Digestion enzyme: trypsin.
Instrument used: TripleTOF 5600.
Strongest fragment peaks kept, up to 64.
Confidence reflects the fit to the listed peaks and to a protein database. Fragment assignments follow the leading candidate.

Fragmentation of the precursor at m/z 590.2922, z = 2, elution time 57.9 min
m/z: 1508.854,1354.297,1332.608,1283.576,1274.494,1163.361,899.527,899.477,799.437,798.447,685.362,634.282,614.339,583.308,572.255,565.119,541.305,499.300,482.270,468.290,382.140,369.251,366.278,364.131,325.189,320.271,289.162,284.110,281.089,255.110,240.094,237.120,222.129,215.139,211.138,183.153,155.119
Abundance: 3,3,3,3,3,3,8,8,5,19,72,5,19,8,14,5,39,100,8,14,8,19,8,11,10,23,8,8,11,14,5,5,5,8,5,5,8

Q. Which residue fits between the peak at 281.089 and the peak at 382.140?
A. It works out to 101.051, which fits threonine (T) (residue mass 101.048).

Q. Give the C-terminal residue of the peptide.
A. R, that is, arginine.

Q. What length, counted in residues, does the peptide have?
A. 10 residues.

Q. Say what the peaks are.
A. y2 289.162; y4 499.300; y6 685.362; y7 798.447; b2 281.089; b3 382.140; y4-NH3 482.270; b3-H2O 364.131; b6-H3PO4 583.308; precursor-H3PO4^2 541.305; internal LT 215.139; internal PLN 325.189

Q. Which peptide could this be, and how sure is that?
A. S(ph)LTLADPLNR [firm]